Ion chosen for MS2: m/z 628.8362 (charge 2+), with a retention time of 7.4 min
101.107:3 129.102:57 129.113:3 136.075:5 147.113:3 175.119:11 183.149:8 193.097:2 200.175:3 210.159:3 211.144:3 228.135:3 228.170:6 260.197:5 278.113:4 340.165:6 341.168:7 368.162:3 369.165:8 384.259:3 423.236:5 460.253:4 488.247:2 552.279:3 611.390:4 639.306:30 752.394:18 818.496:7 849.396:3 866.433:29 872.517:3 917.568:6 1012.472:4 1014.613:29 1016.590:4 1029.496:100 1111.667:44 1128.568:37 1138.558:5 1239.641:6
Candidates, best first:
1) KVYNISEFTR, 99%
Theoretical neutral mass: 1255.6561 Da
Cleavages seen: 8 of 9
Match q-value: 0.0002
Precursor neutral mass: 1255.658 Da
Residues the ladder does not order: F8-T9
Peak identities: 101.107 a1; 129.113 R immonium; 136.075 Y immonium; 175.119 y1; 200.175 a2; 210.159 b2-H2O; 211.144 b2-NH3; 228.135 internal NI; 228.170 b2; 278.113 internal YN; 423.236 y3; 488.247 b4-NH3; 552.279 y4; 639.306 y5; 752.394 y6; 849.396 y7-NH3; 866.433 y7; 1012.472 y8-NH3; 1029.496 y8; 1128.568 y9

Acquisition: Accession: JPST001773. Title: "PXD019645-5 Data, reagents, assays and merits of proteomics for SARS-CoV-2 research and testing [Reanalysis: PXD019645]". The protease used was trypsin. Mass spectrometer used: Orbitrap Fusion Lumos.